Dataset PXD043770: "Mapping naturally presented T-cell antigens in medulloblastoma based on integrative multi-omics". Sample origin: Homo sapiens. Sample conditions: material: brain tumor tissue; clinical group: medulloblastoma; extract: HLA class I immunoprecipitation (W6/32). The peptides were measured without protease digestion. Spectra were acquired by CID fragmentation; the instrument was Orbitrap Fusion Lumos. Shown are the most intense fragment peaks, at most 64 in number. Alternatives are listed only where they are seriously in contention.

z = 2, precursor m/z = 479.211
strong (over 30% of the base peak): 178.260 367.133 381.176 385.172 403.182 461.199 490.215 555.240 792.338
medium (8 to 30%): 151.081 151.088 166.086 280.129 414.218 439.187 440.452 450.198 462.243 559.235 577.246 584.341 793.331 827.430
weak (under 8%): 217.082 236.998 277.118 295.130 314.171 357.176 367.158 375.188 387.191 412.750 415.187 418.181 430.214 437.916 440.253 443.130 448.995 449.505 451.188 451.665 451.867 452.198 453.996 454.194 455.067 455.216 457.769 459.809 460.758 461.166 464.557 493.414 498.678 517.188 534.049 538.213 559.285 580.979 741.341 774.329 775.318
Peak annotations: 166.09 = y1, 280.13 = y2, 381.18 = y3, 555.24 = y5, 741.34 = y7, 217.08 = b2, 403.18 = b4, 490.22 = b5, 577.25 = b6, 792.34 = b8, 450.20 = y4-H2O, 538.21 = y5-NH3, 385.17 = b4-H2O, 559.24 = b6-H2O, 774.33 = b8-H2O, 375.19 = a4
Best hit: SESVSSTNF - 99%
Mods: none
Calculated mass: 956.4087 Da
Intensity explained: 45%
Bonds covered: 6 of 8
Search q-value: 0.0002
Protein match: E3 ubiquitin-protein ligase RNF103 (RNF103, O00237)
Taxon: Homo sapiens
Residues the ladder does not order: S1-E2, S3-V4